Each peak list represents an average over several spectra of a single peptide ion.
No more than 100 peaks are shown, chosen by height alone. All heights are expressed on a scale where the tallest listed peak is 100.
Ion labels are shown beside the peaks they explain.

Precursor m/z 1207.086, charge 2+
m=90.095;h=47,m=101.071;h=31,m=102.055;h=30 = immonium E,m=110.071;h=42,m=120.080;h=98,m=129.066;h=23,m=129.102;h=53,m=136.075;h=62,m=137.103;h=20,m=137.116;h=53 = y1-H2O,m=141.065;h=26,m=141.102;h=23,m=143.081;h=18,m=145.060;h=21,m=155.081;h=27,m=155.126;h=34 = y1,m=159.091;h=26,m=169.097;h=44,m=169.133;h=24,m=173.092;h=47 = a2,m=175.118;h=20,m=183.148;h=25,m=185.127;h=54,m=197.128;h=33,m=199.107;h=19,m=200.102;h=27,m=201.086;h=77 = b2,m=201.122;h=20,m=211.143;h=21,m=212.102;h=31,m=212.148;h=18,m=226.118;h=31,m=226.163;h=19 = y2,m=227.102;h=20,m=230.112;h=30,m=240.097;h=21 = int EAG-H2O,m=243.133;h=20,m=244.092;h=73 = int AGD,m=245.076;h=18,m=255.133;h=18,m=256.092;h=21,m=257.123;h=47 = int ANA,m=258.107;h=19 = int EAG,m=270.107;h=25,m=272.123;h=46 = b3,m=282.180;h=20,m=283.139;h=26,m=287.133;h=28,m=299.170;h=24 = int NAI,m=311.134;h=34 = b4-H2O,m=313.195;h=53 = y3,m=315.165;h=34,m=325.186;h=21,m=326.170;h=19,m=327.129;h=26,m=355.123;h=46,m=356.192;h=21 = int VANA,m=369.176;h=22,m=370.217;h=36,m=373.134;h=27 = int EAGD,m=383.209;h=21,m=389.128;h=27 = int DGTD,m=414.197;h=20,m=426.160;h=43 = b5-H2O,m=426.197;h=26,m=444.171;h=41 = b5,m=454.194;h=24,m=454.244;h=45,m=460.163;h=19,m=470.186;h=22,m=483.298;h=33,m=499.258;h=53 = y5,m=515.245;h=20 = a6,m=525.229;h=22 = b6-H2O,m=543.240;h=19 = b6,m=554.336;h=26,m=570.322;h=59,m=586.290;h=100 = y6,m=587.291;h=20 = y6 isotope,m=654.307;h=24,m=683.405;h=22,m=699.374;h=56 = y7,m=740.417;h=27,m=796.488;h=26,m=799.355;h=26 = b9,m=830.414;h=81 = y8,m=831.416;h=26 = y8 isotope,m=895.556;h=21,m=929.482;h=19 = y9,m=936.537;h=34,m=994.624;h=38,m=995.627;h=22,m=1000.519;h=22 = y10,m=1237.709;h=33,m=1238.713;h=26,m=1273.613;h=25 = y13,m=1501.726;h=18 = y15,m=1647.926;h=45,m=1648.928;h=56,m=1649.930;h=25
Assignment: AEAGDVANAILDGTDAVMLSGESAK[Label:13C(6)15N(2)]
Confidence: 0.99
Lower-ranked matches: none close
Elemental formula: C93[13C]6H165N25[15N]2O40S | Calculated monoisotopic mass: 2412.1570 Da | Bond coverage: 16 of 24

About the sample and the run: This sample is of Escherichia coli origin. Ion dissociation was performed by HCD.